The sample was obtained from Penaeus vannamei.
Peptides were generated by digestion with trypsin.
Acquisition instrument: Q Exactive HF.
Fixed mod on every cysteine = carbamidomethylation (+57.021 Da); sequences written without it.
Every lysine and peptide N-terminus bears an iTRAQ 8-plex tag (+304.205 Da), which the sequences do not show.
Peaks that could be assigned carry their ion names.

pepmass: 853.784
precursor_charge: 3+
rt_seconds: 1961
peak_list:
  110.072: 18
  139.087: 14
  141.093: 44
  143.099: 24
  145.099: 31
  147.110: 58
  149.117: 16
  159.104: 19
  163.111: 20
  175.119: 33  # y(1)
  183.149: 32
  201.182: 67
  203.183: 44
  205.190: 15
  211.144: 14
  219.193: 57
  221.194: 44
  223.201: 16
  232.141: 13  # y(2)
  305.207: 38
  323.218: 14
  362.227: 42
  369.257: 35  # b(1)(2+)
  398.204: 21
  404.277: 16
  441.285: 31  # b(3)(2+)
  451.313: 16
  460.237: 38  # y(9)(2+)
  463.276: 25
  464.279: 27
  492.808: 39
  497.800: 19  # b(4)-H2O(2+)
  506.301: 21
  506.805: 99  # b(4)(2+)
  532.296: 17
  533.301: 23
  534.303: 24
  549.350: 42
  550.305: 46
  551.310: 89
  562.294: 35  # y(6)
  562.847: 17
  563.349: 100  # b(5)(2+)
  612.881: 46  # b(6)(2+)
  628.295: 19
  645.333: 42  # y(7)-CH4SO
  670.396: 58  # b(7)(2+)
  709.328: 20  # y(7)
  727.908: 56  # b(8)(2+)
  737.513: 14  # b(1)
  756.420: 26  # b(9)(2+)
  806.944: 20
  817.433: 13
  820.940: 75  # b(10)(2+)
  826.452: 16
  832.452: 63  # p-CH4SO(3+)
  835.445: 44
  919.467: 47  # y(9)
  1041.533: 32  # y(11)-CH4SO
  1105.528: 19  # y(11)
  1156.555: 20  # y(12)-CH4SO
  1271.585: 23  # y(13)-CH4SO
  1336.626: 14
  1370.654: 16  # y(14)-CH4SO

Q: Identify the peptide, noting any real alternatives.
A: KGSMIVDDGEPIM(+15.99)GSSVGR
Est. probability: 99%

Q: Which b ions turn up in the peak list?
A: b1, b3, b4, b5, b6, b7, b8, b9 and b10.